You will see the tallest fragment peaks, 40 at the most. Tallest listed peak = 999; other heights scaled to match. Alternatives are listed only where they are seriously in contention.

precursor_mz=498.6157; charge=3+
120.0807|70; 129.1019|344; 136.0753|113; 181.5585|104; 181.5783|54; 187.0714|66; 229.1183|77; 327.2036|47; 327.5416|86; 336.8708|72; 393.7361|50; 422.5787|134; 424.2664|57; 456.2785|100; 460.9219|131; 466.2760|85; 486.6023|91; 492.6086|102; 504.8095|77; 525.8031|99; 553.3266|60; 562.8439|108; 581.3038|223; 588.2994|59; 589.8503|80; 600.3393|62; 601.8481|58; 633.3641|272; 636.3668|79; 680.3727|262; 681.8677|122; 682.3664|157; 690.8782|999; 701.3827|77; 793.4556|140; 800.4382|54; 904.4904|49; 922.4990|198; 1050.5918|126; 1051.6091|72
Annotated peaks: imm Y (136.0753) | b(2)+ (229.1183) | y(10)+++ (422.5787) | y(11)+++ (460.9219) | y(3)+ (466.2760) | precursor-H2O+++ (492.6086) | y(8)++ (525.8031) | y(4)+ (581.3038) | y(9)++ (589.8503) | y(10)++ (633.3641) | y(5)+ (680.3727) | y(11)-H2O++ (681.8677) | y(11)-NH3++ (682.3664) | y(11)++ (690.8782) | b(6)+ (701.3827) | y(6)+ (793.4556) | y(7)-H2O+ (904.4904) | y(7)+ (922.4990) | y(8)+ (1050.5918)
Best candidate: LN(deam)SKKEIVDRKY, 99%
Modified residues: deamidation on N2
Elemental formula: C66H112N18O21
Theoretical neutral mass: 1492.8249 Da
Mass error: +0.2 ppm
Bonds covered: 9 of 11
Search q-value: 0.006
Species: Homo sapiens
Observed mass: 1492.825 Da
Residues whose order the peaks leave open: R10-Y12

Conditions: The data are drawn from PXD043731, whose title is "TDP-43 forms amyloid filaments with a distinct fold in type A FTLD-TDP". The sample was obtained from Homo sapiens. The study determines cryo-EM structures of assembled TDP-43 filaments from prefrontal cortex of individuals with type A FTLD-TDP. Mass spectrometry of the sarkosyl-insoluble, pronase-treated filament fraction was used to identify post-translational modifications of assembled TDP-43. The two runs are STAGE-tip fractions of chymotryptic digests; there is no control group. The proteins were cleaved with chymotrypsin. Instrument: Orbitrap Eclipse (fragmentation by HCD).